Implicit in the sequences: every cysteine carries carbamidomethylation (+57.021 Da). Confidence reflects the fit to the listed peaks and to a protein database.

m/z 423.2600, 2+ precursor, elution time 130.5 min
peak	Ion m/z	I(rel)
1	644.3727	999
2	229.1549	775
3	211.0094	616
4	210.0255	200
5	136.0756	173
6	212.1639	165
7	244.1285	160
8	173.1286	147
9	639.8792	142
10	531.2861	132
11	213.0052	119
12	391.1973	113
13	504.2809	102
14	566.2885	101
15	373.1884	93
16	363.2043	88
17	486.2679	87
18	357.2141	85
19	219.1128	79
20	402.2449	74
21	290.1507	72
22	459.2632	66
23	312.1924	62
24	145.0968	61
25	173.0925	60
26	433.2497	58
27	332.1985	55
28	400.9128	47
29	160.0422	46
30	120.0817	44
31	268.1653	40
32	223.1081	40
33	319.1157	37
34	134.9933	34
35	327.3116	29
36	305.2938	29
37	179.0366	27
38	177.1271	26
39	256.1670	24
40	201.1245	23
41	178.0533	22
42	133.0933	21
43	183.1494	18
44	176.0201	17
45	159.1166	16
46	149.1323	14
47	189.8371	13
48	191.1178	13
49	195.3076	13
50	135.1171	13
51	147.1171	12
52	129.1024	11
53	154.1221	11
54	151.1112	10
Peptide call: TAAFLLPI (about even); or TAAFLIPL (about even)
Leucine and isoleucine cannot be told apart here.
Peak identities (best match): [(120.0817, "immonium F"), (145.0968, "a2"), (173.0925, "b2"), (229.1549, "y2"), (244.1285, "b3"), (290.1507, "int. AAF"), (332.1985, "int. AFL"), (363.2043, "a4"), (373.1884, "b4-H2O"), (391.1973, "b4"), (486.2679, "b5-H2O"), (504.2809, "b5")]

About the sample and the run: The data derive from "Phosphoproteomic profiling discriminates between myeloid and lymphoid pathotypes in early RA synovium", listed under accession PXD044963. organism=Homo sapiens. Conditions of this sample: material: synovial tissue biopsy; clinical group: rheumatoid arthritis, lymphoid pathotype; treatment: none (treatment-naive); extract: total proteome. Protease for the digest: trypsin. Instrument for these spectra: Q Exactive.